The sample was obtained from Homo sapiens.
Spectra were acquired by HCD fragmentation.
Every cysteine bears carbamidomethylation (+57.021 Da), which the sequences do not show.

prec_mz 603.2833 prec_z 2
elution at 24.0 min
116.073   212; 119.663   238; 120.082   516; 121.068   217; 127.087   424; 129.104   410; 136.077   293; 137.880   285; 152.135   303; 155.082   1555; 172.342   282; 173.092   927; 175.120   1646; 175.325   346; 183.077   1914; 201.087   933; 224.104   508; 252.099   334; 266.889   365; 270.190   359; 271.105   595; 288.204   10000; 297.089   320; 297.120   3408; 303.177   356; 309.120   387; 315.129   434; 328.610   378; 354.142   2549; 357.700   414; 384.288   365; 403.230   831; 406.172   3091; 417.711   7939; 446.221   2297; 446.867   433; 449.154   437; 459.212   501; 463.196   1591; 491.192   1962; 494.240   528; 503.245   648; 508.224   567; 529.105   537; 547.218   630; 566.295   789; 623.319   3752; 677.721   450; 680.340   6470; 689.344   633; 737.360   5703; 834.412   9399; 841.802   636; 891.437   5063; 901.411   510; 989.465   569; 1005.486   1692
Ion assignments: 175.120 y1+, 288.204 y2+, 403.230 y3+, 566.295 y4+, 623.319 y5+, 680.340 y6+, 737.360 y7+, 834.412 y8+, 417.711 y8++, 891.437 y9+, 446.221 y9++, 1005.486 y10+, 503.245 y10++, 201.087 b2+, 315.129 b3+, 494.240 y10-H2O++, 183.077 b2-H2O+, 297.120 b3-H2O+, 354.142 b4-H2O+, 173.092 a2+, 127.087 internal-GP-CO, 155.082 internal-GP, 547.218 internal-PGGGYD, 136.077 immonium Y
Proposed peptides:
#1 EANGPGGGYDLR, very strong
Mass error: +4.0 ppm
Protein match: SH3 and cysteine-rich domain-containing protein (STAC, Q99469)
Species: Homo sapiens
Neutral mass: 1204.552 Da